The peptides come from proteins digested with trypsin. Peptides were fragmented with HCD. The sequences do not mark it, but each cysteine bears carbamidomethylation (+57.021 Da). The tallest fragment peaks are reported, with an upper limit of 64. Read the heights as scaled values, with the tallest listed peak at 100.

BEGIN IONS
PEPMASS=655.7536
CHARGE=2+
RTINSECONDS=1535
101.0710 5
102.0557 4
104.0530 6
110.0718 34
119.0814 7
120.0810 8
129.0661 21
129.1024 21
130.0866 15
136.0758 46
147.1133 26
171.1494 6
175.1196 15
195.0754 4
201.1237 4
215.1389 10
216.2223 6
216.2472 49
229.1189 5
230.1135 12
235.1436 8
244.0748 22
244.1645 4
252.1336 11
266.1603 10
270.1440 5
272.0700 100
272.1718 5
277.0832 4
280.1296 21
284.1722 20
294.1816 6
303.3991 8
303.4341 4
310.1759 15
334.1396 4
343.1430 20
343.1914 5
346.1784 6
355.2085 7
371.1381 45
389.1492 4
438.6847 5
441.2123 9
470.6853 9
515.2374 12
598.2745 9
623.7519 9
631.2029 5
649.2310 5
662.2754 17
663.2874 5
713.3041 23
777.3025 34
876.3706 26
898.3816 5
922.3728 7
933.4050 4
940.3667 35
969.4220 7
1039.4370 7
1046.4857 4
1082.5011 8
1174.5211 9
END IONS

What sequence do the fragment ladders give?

The precursor is at m/z 655.7536, its charge is 2+, and its neutral mass is 1309.493 Da.

The y-ion series, read from the C-terminus, with a start of 19.018 (water plus a proton):
y1 147.1133: +128.0955 = K
y2 284.1722: +137.0589 = H
y3 355.2085: +71.0363 = A
y4 515.2374: +160.0289 = C(+57.02)
y5 662.2754: +147.0380 = M(+15.99)
y6 777.3025: +115.0271 = D
y7 940.3667: +163.0642 = Y
y8 1039.4370: +99.0703 = V
MH+ - last y ion: 271.06 = a gap, not read here

b ladder as read from the N-terminus, with a proton (1.007) as the base:
b 272.0700: +271.0627 = a gap, not read here
b 371.1381: +99.0681 = V
b 649.2310: +278.0929 = a mass that would fit D + Y, or F + M, or M + M(+15.99)

What the steps support is [271.0627]VYDM(ox)CAHK; they leave the rest open.

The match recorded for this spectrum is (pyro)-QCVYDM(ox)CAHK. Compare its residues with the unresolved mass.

Gap 271.0627 -> (pyro)-QC(cam) (271.063)
The whole peptide comes to 1309.489 Da, against 1309.493 measured.

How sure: very high
Identified fragments: {"272.0700": "b2", "136.0758": "Imm-Y", "371.1381": "b3", "940.3667": "y7", "777.3025": "y6", "110.0718": "Imm-H", "876.3706": "y7-CH4SO", "147.1133": "y1", "713.3041": "y6-CH4SO", "244.0748": "a2", "129.1024": "y1-H2O", "284.1722": "y2", "343.1430": "a3", "662.2754": "y5", "130.0866": "y1-NH3", "515.2374": "y4", "266.1603": "y2-H2O", "470.6853": "y7^2+", "598.2745": "y5-CH4SO", "623.7519": "parent-CH4SO^2+", "1039.4370": "y8", "355.2085": "y3", "104.0530": "Imm-M", "438.6847": "y7-CH4SO^2+", "101.0710": "Imm-Q", "649.2310": "b5"}